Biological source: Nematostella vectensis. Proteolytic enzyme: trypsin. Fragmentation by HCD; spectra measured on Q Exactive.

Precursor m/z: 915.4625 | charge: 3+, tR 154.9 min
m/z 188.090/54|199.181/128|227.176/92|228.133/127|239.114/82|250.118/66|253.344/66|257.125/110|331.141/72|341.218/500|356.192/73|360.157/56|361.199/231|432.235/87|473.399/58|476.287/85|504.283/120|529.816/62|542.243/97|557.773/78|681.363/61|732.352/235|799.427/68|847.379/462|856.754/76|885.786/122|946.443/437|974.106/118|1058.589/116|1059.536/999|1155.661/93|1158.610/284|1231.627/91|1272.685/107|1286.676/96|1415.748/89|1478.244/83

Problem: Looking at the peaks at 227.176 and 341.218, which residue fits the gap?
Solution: Here the gap is 114.042, a match for asparagine (N) with its residue mass of 114.043.

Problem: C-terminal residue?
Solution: Arginine, written R.

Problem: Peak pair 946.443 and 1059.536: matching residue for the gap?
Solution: The gap equals 113.093 and corresponds to leucine or isoleucine (L/I), which has a residue mass of 113.084.

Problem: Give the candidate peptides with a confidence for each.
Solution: LINYPANMQSVVQQVLVDNWAWR (0.90)

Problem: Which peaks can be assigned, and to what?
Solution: y2 361.199, y3 432.235, y5 732.352, y6 847.379, y7 946.443, y8 1059.536, y9 1158.610, y10 1286.676, b2 227.176, b3 341.218, b4 504.283, b11 1231.627, a2 199.181, a4 476.287, int IN 228.133, int QQ 257.125, int VQQ 356.192, int PANMQ 542.243